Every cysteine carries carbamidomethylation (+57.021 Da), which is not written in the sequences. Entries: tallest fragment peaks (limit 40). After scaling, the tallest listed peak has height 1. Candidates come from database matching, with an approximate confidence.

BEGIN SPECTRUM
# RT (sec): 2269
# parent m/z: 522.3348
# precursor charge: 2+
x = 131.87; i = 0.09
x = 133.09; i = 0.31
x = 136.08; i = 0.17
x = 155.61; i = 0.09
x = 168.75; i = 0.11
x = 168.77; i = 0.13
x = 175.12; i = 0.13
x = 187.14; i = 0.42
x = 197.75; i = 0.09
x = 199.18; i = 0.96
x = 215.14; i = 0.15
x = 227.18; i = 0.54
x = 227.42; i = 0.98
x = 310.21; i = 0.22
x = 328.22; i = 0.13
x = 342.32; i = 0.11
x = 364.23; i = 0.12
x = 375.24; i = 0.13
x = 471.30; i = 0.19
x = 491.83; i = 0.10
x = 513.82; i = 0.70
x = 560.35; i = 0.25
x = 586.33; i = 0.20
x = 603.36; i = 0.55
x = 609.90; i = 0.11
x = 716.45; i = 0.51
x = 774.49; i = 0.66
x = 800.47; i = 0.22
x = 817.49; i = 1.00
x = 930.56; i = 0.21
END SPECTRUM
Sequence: ILTLGK[+43.0058]LSR, 90%
Formula: C46H86N14O13 | Error: +4.9 ppm | Share of listed intensity explained: 63% | Bonds covered: 6 of 8 | Protein: Poly [ADP-ribose] polymerase 1 (PARP1, P09874) | Protein positions: 395-403
Assignments: y1+ 175.12, int LT-CO 187.14, a2+ 199.18, int LT 215.14, b2+ 227.18, b3-H2O+ 310.21, b3+ 328.22, y3+ 375.24, p-NH3++ 513.82, y5-NH3+ 586.33, y5+ 603.36, y6+ 716.45, y7-NH3+ 800.47, y7+ 817.49, y8+ 930.56

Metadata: Species of origin: Homo sapiens. The study identifies proteins associated with polyG intranuclear inclusions, relevant to neuronal intranuclear inclusion disease. HEK293T cells expressing nuclear-localized polyG–EGFP were lysed and the inclusions were purified by differential centrifugation and high-salt and sarcosyl washes, then analysed by proteomics. The sample: strain: HEK293T; material: cells; genotype: nuclear polyG-EGFP overexpression; treatment: transfection with polyG-EGFP plasmid; time: 48 hours post transfection; extract: purified sarcosyl-insoluble inclusion fraction. Digestion protease: trypsin. Which instrument and fragmentation? timsTOF Pro and HCD.